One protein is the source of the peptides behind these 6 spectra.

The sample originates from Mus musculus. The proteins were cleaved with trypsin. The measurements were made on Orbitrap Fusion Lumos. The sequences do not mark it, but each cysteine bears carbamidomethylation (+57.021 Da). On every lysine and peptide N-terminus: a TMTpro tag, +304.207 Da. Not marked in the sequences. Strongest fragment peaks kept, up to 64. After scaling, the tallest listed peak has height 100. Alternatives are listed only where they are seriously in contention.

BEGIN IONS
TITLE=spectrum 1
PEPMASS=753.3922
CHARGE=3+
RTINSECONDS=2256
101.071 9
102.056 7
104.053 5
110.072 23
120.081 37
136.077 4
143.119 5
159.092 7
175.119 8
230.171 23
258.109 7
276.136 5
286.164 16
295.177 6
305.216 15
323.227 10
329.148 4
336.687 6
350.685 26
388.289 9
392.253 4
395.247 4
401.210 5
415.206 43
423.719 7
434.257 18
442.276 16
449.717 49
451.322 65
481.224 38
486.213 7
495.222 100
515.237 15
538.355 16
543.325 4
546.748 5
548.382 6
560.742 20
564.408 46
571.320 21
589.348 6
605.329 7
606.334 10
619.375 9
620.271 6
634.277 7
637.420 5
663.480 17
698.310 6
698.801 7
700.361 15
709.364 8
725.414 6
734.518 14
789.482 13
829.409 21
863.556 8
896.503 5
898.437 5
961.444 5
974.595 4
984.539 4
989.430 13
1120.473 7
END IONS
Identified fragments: y1 = 451.322 | y2 = 564.408 | y3 = 663.480 | y4 = 734.518 | y5 = 863.556 | b1 = 434.257 | b2 = 571.320 | b2++ = 286.164 | b3 = 700.361 | b3++ = 350.685 | b4 = 829.409 | b4++ = 415.206 | b5 = 989.430 | b5++ = 495.222 | b6 = 1120.473 | b6++ = 560.742 | b7++ = 634.277 | b8++ = 698.310 | y6-NH3 = 974.595 | b5-H2O++ = 486.213 | a2 = 543.325 | a5 = 961.444 | int(QE) = 258.109 | int(FQ) = 276.136 | int(QEA) = 329.148 | immonium Q = 101.071 | immonium E = 102.056 | immonium M = 104.053 | immonium H = 110.072 | immonium F = 120.081 | intact tag = 305.216
ID: EHEECMFQEAVIK
Match probability: 99%

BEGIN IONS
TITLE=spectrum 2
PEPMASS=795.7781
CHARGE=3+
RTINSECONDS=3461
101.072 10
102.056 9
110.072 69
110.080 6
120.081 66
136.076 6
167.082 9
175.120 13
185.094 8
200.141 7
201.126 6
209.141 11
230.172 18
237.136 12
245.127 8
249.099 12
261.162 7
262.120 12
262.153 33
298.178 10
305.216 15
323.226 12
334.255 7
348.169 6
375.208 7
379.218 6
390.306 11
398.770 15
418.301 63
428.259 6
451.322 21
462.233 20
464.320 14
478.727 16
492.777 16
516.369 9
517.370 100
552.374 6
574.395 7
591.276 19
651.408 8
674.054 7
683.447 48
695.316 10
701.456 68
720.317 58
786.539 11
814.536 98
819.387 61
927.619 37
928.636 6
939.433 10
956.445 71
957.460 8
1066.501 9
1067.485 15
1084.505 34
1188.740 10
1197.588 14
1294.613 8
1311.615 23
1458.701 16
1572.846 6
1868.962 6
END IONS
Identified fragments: y1 = 175.120 | y2 = 262.153 | y4 = 462.233 | y5 = 591.276 | y6 = 720.317 | y7 = 819.387 | y8 = 956.445 | y8++ = 478.727 | y9 = 1084.505 | y10 = 1197.588 | y12 = 1458.701 | y16 = 1868.962 | b1 = 418.301 | b2 = 517.370 | b4 = 701.456 | b5 = 814.536 | b6 = 927.619 | b8 = 1188.740 | y2-NH3 = 245.127 | y9-H2O = 1066.501 | y9-NH3 = 1067.485 | y11-NH3 = 1294.613 | b4-H2O = 683.447 | a1 = 390.306 | a5 = 786.539 | int(PS-H2O) = 167.082 | int(PS) = 185.094 | int(SL) = 201.126 | int(HV-CO) = 209.141 | int(HV) = 237.136 | int(LF) = 261.162 | int(FN) = 262.120 | int(PSL) = 298.178 | immonium Q = 101.072 | immonium E = 102.056 | immonium H = 110.072 | immonium F = 120.081 | intact tag = 305.216
ID: IVPSLLFNLQHVEEAESR
Match probability: 99%

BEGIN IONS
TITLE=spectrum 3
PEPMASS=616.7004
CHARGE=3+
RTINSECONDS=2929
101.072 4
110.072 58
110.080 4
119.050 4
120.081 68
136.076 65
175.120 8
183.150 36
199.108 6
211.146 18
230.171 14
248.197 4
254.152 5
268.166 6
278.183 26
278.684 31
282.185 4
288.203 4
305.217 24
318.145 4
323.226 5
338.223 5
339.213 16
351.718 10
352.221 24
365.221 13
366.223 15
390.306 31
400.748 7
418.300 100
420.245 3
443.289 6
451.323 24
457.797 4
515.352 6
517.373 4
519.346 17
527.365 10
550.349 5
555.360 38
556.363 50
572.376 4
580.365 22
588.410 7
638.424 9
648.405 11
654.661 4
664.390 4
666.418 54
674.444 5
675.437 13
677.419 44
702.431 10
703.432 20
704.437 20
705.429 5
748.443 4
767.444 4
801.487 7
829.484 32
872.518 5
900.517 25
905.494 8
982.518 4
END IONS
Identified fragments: y1 = 451.323 | y2 = 580.365 | y3 = 677.419 | y3++ = 339.213 | b1 = 418.300 | b2 = 519.346 | b3 = 666.418 | b4 = 829.484 | b5 = 900.517 | b3-H2O = 648.405 | a1 = 390.306 | a3 = 638.424 | a4 = 801.487 | immonium F = 120.081 | immonium Y = 136.076 | intact tag = 305.217
ID: LTFYALSAPEK
Match probability: 99%

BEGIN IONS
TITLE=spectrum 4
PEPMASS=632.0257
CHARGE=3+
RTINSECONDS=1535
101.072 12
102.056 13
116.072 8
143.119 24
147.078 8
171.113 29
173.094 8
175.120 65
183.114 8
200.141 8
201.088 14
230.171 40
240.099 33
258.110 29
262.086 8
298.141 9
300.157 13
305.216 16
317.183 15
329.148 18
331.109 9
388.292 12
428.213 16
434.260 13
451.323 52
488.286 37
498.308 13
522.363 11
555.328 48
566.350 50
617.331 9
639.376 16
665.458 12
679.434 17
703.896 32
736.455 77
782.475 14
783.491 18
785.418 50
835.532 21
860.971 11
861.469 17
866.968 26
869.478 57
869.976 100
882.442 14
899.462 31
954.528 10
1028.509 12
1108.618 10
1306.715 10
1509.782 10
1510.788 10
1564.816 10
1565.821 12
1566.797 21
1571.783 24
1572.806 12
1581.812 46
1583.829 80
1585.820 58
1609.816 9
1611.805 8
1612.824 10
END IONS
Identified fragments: y1 = 175.120 | y4 = 488.286 | y5 = 617.331 | y7 = 785.418 | y8 = 899.462 | y9 = 1028.509 | b1 = 434.260 | b3++ = 498.308 | b4++ = 555.328 | b6++ = 639.376 | b7++ = 703.896 | y8-NH3 = 882.442 | int(PAE) = 298.141 | immonium E = 102.056 | intact tag = 305.216
ID: EKENPAELAER
Match probability: 99%

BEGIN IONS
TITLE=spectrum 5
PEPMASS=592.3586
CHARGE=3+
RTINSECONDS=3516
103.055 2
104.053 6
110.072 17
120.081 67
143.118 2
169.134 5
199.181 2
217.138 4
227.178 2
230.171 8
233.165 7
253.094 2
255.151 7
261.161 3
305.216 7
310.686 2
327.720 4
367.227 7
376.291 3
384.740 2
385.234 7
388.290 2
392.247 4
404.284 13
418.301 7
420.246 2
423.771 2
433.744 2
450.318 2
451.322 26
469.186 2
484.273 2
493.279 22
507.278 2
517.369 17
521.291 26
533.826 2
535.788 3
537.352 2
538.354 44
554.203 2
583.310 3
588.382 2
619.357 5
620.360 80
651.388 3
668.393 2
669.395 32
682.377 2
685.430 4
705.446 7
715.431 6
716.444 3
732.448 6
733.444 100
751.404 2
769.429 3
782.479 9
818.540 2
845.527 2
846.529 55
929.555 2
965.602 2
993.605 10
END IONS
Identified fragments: y1 = 451.322 | y2 = 538.354 | y3 = 669.395 | y4 = 782.479 | y5 = 929.555 | b1 = 392.247 | b2 = 521.291 | b3 = 620.360 | b4 = 733.444 | b5 = 846.529 | b6 = 993.605 | y3-H2O = 651.388 | b4-H2O = 715.431 | a4 = 705.446 | a6 = 965.602 | int(IL-CO) = 199.181 | int(IL) = 227.178 | int(LF-CO) = 233.165 | int(LF) = 261.161 | immonium M = 104.053 | immonium F = 120.081 | intact tag = 305.216
ID: SEVILFIMSK
Match probability: 90%

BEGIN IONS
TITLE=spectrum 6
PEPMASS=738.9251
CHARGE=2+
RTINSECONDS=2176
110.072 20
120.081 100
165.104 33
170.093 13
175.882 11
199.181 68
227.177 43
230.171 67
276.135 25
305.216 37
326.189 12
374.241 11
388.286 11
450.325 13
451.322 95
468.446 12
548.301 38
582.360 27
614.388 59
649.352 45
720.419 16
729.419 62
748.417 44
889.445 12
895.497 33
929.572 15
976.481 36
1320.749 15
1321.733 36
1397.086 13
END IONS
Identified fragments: y1 = 451.322 | y2 = 582.360 | y3 = 729.419 | b2 = 548.301 | b3 = 649.352 | b4 = 748.417 | b5 = 895.497 | a4 = 720.419 | immonium F = 120.081 | intact tag = 305.216
ID: QDTVFMK
Match probability: 98%

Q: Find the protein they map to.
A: Protein EFR3 homolog B (Efr3b, Q6ZQ18).

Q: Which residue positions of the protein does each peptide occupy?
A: LTFYALSAPEK (39-49), IVPSLLFNLQHVEEAESR (196-213), EKENPAELAER (224-234), EHEECMFQEAVIK (368-380), SEVILFIMSK (395-404), QDTVFMK (513-519).

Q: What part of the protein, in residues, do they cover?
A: Coverage 9% (70/817 residues).